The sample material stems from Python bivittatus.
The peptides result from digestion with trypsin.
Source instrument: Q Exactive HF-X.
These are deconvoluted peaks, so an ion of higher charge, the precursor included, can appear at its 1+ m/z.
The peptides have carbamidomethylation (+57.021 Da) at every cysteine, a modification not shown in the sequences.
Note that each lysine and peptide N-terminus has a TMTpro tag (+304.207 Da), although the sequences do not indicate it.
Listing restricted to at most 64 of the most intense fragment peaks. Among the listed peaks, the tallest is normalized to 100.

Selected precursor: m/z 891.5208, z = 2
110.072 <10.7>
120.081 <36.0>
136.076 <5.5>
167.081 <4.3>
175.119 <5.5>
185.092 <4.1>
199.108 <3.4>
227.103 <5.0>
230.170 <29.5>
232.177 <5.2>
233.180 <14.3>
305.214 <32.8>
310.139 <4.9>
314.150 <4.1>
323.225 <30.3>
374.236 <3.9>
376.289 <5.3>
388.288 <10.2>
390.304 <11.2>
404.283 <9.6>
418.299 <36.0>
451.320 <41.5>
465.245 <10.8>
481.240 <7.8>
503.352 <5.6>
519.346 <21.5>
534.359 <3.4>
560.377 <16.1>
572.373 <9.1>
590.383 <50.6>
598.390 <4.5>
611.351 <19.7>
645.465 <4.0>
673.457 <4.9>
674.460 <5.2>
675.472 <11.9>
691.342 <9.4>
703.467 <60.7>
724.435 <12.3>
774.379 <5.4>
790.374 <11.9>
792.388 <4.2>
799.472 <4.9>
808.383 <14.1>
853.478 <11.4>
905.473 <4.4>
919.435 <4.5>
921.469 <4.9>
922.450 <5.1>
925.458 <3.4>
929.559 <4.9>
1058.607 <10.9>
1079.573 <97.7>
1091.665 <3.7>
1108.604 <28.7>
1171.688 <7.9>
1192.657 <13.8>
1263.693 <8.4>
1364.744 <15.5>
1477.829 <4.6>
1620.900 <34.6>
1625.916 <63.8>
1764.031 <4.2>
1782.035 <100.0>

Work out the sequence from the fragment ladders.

The precursor is at m/z 891.5208, its charge is 2+, and its neutral mass is 1781.027 Da.

y series, read from the C-terminus, beginning at water plus a proton (19.018):
y1 451.320: +432.302 = K(+304.21)
y2 611.351: +160.031 = C(+57.02)
y3 724.435: +113.084 = L/I
y4 853.478: +129.043 = E
y6 1079.573: +226.095 = a gap that may be E + P (this step gives no order)
y7 1192.657: +113.084 = L/I
y8 1263.693: +71.036 = A
y9 1364.744: +101.051 = T
What remains between the final y ion and the whole peptide (MH+)? 417.29 = L/I with the terminal +304.21

b ladder from the N-terminus, baseline proton = 1.007:
b1 418.299: +417.292 = L/I with the terminal +304.21
b2 519.346: +101.047 = T
b3 590.383: +71.037 = A
b4 703.467: +113.084 = L/I
b6 929.559: +226.092 = a gap that may be E + P (this step gives no order)
b7 1058.607: +129.048 = E
b8 1171.688: +113.081 = L/I
From the last b ion to the whole peptide (MH+, less water): 592.34 = a gap that may be C(+57.02) + K(+304.21) (this step gives no order)

These singly charged ions give only part of the sequence: LTAL<gap 226.092>ELCK. L = Leu or Ile.

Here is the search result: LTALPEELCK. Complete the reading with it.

PE weighs 226.095, for the gap of 226.092.
The peptide's calculated mass is 1781.025 Da.

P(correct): 99%
Fragment ions: 199.108: internal PE-CO, 227.103: internal PE, 305.214: intact tag, 390.304: a1, 418.299: b1, 451.320: y1, 519.346: b2, 572.373: b3-H2O, 590.383: b3, 611.351: y2, 675.472: a4, 703.467: b4, 724.435: y3, 853.478: y4, 929.559: b6, 1058.607: b7, 1079.573: y6, 1171.688: b8, 1192.657: y7, 1263.693: y8, 1364.744: y9, 1782.035: prec